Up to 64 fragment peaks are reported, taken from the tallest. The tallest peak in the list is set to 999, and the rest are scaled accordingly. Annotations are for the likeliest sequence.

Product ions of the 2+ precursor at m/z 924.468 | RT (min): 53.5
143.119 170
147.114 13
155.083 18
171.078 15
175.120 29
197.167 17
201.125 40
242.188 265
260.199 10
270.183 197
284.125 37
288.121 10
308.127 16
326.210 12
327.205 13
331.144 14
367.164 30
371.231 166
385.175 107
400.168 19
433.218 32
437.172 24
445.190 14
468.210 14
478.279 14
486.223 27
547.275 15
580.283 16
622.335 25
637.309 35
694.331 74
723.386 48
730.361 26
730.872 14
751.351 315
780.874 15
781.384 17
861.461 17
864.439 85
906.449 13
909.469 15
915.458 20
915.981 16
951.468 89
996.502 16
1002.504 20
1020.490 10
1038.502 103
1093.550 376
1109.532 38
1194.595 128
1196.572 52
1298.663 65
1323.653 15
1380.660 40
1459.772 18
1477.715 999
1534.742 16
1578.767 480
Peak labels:
143.119,a1
155.083,int(PG)
175.120,y1
201.125,int(VT)
242.188,a2
270.183,b2
284.125,int(PGE)
288.121,int(GET)
371.231,b3
385.175,int(TPGE)
478.279,y4
547.275,y10(2+)
622.335,y6
723.386,y7
730.361,y14-H2O(2+)
780.874,y15-H2O(2+)
909.469,y8
915.458,precursor-H2O(2+)
996.502,y9
1093.550,y10
1194.595,y11
1323.653,y12
1380.660,y13
1477.715,y14
1578.767,y15
Putative IDs:
1. (cam)-LVTPGETPSWTGSGFVR | 70%
2. anything else | 30%
Precursor neutral mass: 1846.921 Da

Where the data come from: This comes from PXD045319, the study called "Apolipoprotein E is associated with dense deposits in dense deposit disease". The biological material was derived from Homo sapiens. Recorded for this sample: material: laser-microdissected glomeruli (FFPE kidney biopsy); clinical group: dense deposit disease. Digestion enzyme: trypsin.